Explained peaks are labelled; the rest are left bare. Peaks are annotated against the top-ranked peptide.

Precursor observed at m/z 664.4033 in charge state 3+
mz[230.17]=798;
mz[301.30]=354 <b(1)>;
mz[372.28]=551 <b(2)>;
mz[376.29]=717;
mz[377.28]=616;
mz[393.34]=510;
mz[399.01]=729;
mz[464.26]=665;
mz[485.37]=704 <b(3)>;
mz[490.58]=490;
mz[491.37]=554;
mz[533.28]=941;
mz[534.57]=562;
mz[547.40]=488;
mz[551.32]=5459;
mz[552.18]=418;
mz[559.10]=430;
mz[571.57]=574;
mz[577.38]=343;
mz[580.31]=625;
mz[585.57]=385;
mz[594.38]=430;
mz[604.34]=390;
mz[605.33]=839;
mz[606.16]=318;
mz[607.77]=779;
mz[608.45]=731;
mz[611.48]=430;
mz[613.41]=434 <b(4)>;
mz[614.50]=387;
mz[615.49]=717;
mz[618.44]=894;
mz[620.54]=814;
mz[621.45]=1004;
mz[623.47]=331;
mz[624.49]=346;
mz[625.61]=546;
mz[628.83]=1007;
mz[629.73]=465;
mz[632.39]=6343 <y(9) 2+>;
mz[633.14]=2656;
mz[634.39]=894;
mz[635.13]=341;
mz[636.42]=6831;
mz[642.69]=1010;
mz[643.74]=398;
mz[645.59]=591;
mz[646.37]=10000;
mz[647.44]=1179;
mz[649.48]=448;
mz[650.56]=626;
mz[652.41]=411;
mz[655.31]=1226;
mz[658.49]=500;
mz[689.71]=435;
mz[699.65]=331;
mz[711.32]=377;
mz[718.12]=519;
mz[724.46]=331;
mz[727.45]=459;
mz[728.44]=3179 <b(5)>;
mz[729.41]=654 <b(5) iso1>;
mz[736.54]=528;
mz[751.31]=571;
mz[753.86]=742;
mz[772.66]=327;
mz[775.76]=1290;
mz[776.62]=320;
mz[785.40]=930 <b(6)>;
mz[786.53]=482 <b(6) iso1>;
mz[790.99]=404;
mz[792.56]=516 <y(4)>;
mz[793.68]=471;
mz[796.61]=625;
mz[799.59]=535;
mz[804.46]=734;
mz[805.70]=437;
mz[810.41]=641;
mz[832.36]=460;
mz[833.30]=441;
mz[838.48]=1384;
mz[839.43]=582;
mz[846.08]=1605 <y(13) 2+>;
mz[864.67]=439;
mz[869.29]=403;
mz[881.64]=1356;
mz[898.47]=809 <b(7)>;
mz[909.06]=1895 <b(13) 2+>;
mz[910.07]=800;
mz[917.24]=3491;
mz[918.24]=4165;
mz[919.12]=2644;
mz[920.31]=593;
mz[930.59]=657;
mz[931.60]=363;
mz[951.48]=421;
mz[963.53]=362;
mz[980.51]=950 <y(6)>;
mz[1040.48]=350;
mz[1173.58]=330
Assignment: (tmt)-AAIQDGLLGMFLK(tmt)R (almost certain)
Molecular formula: C85[13C]8H157N21[15N]2O22S
Calculated monoisotopic mass: 1990.1803 Da
Matched intensity: 19%
Bond coverage: 10 of 13
Protein: ER membrane protein complex subunit 1 (Emc1, Q8C7X2)
Position in protein: 478-491
Taxon: Mus musculus

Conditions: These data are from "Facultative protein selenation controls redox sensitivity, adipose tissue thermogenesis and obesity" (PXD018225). Source species: Mus musculus. Proteolysis: trypsin. Recorded with CID fragmentation (instrument: LTQ Orbitrap Velos). The fragment scans are low resolution (about ±0.5 m/z).